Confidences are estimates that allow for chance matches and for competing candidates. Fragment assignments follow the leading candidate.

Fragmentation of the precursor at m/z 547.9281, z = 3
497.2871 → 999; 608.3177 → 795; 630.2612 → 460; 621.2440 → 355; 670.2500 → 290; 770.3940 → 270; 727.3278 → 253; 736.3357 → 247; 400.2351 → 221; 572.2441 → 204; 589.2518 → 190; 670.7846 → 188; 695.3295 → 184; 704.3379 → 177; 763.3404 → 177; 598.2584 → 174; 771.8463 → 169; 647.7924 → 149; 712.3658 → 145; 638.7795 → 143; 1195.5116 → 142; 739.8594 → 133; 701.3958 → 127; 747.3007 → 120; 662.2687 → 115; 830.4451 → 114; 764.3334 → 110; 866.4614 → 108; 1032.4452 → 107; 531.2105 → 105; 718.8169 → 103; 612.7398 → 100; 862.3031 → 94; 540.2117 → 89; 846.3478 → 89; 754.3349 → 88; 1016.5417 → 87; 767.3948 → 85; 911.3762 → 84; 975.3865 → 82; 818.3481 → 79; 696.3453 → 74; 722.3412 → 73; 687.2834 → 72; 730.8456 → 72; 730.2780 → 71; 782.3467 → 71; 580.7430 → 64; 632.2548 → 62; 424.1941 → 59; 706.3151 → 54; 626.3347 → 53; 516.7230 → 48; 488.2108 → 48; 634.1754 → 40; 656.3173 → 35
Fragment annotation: 400.2351 y4+ | 497.2871 y5+ | 764.3334 y7+ | 911.3762 y8+ | 630.2612 y11++ | 736.3357 y13++ | 771.8463 y14++ | 747.3007 y7-NH3+ | 1032.4452 y10-CH4SO+ | 540.2117 y10-NH3++ | 1195.5116 y11-CH4SO+ | 598.2584 y11-CH4SO++ | 621.2440 y11-H2O++ | 670.7846 y12-H2O++ | 704.3379 y13-CH4SO++ | 727.3278 y13-H2O++ | 739.8594 y14-CH4SO++ | 763.3404 y14-NH3++
Ranked matches:
  VALVYGQM(+15.99)NEPPGAR plus an aluminium ion in place of three protons (+23.958 Da), site not determined, highly likely, 90%
Observed mass: 1640.762 Da

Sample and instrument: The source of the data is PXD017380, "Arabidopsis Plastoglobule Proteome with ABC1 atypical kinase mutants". Origin (species): Arabidopsis thaliana. Recorded for this sample: strain: Col-0; time: 2.5 weeks growth; medium: soil, 16 hour photoperiod. Cleaved with trypsin. Data acquired on Q Exactive.